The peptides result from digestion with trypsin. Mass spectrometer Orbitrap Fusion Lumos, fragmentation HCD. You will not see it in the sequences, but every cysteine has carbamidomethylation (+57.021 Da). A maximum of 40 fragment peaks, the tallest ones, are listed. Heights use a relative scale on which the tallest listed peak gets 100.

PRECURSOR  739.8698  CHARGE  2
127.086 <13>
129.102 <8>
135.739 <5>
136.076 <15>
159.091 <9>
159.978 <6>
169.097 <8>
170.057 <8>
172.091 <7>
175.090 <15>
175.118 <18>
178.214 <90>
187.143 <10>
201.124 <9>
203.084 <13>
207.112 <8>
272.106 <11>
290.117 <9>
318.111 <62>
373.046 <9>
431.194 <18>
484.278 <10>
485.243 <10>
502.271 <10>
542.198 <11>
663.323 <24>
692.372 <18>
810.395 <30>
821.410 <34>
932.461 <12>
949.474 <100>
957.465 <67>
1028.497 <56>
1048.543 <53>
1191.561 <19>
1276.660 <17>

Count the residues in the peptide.
It contains 12 residues.

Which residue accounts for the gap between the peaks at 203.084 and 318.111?
A residue mass of 115.027, that of aspartate (D), matches the observed gap of 115.027.

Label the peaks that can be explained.
- y1, 175.12
- y5, 692.37
- y6, 821.41
- y7, 949.47
- y8, 1048.54
- y10, 1276.66
- b2, 203.08
- b3, 318.11
- b4, 431.19
- a2, 175.09
- a3, 290.12

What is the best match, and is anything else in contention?
* AMDLVQEEFLQR (confidence 0.99)
Probably mixed in: MSAYAFFVQTCR/2 at m/z 740.84, with y5 663.32, y6 810.40, y7 957.47, y8 1028.50, y9 1191.56